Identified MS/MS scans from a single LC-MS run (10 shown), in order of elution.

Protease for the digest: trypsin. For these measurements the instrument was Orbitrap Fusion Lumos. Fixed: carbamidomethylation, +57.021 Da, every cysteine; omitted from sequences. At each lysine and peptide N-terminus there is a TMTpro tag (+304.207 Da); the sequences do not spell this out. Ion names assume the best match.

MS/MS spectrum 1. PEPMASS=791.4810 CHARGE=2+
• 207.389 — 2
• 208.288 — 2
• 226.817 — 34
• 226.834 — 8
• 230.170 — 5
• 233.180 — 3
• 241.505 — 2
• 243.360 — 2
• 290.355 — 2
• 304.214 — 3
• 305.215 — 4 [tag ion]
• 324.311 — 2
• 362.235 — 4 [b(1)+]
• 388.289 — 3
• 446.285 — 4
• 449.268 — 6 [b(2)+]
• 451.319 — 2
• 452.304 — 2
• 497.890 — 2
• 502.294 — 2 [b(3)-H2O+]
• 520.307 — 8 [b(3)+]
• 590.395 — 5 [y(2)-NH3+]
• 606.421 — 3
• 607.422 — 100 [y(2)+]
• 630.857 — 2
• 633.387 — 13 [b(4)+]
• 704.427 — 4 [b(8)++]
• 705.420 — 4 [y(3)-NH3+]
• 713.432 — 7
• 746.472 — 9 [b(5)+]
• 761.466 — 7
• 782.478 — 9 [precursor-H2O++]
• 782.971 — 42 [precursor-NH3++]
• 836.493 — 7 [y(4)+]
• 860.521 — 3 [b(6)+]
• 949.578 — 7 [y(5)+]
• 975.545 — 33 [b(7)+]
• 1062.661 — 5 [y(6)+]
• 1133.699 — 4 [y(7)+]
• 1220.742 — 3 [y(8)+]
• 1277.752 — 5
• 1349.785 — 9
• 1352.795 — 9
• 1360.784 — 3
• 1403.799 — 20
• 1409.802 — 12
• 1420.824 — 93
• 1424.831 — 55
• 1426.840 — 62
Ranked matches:
1. GSALINDKR - high

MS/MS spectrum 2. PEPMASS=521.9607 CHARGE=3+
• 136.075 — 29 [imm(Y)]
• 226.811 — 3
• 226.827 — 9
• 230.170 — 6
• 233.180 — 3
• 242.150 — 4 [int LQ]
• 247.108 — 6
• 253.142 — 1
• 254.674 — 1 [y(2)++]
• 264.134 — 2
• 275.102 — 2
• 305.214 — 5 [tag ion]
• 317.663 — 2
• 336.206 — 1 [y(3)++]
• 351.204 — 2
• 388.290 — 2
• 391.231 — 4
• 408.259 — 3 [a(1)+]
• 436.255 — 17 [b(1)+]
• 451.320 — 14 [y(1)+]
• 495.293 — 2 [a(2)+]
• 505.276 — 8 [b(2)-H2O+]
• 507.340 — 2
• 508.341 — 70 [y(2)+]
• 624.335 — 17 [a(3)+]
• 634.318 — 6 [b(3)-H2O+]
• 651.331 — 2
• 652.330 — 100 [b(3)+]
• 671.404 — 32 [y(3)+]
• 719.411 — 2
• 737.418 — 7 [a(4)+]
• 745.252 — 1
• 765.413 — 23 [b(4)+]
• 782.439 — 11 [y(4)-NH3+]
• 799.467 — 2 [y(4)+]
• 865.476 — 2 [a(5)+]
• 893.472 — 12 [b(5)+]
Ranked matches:
1. MSELQYGK - high

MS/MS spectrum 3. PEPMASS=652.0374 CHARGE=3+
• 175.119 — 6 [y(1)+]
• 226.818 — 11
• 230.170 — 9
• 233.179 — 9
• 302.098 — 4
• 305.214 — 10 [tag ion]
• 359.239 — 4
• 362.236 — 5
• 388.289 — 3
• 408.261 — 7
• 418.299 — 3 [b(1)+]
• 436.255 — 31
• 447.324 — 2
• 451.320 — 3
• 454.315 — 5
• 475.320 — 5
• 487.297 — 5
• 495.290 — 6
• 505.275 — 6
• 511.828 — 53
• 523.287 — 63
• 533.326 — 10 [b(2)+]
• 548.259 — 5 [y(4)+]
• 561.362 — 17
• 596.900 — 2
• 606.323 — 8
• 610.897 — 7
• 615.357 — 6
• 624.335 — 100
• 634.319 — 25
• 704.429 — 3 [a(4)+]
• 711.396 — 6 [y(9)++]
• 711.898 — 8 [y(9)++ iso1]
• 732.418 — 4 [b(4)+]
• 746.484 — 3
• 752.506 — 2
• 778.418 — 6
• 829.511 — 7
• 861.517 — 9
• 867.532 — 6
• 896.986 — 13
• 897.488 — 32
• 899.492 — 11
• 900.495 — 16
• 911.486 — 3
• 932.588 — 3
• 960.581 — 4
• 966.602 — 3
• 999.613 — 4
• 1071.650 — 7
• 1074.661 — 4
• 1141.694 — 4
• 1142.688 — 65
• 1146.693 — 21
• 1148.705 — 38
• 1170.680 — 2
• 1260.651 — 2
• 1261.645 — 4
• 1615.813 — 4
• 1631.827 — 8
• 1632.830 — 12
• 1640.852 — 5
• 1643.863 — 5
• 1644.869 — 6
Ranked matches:
1. LDAQLKEQMNR - fairly high

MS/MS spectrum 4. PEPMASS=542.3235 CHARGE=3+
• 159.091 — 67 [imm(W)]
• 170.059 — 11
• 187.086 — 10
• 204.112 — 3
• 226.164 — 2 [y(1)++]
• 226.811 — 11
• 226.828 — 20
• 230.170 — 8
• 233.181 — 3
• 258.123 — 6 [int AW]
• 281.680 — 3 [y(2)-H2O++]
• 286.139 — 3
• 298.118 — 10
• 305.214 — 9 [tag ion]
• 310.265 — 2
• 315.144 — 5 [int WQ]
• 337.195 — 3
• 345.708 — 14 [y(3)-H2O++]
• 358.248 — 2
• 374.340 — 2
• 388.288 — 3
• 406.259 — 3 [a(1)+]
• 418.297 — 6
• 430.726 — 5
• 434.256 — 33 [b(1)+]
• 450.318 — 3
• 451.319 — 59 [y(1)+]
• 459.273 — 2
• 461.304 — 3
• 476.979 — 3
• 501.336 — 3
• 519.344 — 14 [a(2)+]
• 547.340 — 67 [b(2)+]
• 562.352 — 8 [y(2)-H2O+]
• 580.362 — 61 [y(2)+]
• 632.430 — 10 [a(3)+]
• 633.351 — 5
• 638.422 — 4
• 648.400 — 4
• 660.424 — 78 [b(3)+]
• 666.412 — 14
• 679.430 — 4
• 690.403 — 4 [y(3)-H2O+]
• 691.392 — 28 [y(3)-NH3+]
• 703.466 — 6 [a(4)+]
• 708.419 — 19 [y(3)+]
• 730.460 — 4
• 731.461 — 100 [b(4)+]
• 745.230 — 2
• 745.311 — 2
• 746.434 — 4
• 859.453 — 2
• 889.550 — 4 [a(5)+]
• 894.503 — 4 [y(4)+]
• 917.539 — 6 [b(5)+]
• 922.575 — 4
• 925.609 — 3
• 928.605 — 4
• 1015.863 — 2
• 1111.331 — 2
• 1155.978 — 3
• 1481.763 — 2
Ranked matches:
1. ELLAWQEK - high

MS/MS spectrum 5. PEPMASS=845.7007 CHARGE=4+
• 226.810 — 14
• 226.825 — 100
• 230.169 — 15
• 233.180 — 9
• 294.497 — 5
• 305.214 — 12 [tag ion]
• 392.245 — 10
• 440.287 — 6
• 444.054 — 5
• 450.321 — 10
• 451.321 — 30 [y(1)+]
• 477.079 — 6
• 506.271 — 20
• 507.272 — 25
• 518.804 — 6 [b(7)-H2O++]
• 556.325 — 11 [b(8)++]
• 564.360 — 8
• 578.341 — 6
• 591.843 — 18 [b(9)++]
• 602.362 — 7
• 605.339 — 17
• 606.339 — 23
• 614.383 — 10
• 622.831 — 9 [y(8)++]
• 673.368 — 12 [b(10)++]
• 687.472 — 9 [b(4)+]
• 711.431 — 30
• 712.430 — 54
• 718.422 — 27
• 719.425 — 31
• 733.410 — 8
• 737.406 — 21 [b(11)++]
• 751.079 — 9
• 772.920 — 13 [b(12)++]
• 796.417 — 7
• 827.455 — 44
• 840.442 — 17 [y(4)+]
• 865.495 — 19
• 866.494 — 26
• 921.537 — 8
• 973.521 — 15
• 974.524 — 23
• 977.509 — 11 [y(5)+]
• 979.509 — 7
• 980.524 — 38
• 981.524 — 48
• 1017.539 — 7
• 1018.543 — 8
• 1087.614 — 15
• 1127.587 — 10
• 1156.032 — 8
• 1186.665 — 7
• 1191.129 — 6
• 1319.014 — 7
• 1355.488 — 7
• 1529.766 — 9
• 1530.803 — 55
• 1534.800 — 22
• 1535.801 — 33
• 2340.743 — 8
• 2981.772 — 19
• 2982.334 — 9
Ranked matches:
1. IVGIHTEGAYQAIYVDTPGLHMEEK - fairly high

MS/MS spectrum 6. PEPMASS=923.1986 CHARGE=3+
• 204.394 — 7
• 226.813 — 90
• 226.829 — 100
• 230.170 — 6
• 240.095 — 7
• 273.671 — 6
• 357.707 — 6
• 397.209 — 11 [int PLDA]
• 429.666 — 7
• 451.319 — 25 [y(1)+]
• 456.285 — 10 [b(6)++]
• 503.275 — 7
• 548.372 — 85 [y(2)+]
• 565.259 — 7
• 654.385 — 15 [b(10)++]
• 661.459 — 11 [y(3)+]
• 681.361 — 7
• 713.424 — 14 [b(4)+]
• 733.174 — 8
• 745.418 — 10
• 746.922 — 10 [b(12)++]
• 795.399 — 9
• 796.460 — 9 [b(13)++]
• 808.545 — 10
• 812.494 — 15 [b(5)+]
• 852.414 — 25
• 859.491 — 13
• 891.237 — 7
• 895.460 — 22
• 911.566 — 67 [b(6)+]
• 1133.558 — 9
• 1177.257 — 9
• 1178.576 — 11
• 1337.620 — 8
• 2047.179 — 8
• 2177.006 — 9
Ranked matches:
1. HTGLVVPLDAANVDTDAIIPK - fairly high

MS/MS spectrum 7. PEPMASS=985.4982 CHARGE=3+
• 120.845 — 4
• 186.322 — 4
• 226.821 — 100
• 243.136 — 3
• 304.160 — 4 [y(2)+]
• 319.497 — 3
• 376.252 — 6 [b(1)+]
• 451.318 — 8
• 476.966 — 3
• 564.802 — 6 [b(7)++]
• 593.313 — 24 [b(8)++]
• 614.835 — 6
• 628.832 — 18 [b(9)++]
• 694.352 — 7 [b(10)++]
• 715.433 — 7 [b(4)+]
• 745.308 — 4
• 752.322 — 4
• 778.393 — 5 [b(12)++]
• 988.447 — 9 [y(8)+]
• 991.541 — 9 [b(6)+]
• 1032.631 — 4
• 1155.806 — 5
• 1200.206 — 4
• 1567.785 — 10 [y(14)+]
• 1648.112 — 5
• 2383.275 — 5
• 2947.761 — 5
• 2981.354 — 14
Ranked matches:
1. APIEFEHGAMPAAINLPLMNNDER - fairly high

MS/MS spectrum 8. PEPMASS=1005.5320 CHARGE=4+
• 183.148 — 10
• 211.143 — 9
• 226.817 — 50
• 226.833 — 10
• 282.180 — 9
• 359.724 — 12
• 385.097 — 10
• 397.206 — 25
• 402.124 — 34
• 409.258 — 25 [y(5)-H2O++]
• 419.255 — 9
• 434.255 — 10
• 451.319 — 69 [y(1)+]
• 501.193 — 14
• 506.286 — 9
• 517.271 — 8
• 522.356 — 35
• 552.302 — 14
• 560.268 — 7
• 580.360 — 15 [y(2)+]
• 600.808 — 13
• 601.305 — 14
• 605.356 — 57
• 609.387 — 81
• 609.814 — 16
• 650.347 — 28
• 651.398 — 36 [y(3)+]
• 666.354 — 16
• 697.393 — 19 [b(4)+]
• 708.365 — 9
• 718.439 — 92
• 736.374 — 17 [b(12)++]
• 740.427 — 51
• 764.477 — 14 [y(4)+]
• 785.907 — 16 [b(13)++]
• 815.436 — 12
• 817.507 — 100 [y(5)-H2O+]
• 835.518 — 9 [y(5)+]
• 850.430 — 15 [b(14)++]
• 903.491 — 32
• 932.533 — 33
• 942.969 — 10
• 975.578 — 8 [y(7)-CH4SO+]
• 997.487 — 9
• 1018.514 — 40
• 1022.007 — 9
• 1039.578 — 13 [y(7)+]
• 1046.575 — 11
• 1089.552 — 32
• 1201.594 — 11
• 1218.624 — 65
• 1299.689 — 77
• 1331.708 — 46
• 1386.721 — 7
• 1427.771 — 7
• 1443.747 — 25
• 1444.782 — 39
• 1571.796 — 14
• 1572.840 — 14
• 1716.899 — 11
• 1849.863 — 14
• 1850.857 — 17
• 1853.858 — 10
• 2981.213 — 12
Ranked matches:
1. TPGHPEVGYTAGVETTTGPLGQGIANAVGM[Oxidation]AIAEK - fairly high
Further peaks fit a co-eluting peptide: NSVLVDNGDLIQGSPLADYMSAK (3+), giving 506.286 (b(2)+); 522.356 (y(2)+); 605.356 (b(3)+); 609.387 (y(3)+); 718.439 (b(4)+); 740.427 (y(4)+); 903.491 (y(5)+); 932.533 (b(6)+); 1018.514 (y(6)+); 1046.575 (b(7)+); 1089.552 (y(7)+); 1218.624 (b(9)+); 1299.689 (y(9)+); 1331.708 (b(10)+); 1386.721 (y(10)+); 1443.747 (y(11)+); 1444.782 (b(11)+); 1571.796 (y(12)+); 1572.840 (b(12)+); 1716.899 (b(14)+)

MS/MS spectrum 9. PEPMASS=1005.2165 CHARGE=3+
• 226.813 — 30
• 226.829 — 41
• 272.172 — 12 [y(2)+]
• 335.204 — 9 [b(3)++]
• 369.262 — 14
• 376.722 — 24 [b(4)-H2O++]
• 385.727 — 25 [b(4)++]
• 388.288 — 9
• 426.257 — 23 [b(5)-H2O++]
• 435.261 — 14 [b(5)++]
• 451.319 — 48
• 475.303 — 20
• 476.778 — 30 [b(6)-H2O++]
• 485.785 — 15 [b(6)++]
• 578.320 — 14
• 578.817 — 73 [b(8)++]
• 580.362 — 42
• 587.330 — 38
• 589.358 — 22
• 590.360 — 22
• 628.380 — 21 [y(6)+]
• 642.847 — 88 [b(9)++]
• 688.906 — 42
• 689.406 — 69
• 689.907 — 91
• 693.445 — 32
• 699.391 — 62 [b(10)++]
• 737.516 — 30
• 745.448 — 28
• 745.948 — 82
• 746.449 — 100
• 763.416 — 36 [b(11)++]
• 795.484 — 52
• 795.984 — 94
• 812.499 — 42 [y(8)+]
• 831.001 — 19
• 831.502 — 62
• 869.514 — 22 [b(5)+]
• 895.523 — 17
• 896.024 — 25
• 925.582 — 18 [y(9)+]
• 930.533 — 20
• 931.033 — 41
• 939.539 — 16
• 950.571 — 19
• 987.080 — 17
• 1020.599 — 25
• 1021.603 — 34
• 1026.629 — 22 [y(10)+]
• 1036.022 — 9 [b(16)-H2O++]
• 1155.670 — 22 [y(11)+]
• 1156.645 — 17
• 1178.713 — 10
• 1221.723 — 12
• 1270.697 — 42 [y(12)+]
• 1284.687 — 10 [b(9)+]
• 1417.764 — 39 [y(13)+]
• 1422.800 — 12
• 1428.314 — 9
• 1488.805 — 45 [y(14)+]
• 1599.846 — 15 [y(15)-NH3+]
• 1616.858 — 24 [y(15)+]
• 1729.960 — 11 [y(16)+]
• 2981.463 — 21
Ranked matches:
1. LNHTVTADQLQAFDETILASGIVPR - high

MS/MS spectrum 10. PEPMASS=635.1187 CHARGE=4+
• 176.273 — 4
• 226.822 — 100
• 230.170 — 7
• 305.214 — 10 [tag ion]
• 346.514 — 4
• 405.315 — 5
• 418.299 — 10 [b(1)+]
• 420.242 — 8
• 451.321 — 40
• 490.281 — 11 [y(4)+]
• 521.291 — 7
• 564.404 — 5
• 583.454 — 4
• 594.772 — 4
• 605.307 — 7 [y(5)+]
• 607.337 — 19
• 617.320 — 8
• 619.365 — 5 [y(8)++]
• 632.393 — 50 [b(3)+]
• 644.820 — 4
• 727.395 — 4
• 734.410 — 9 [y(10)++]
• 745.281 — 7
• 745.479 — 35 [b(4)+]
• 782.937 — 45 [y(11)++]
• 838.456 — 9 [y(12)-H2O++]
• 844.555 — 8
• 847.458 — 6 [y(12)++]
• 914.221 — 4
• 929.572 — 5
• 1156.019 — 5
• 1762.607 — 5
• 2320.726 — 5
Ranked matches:
1. LVDIVEPTEKTVDALMR - high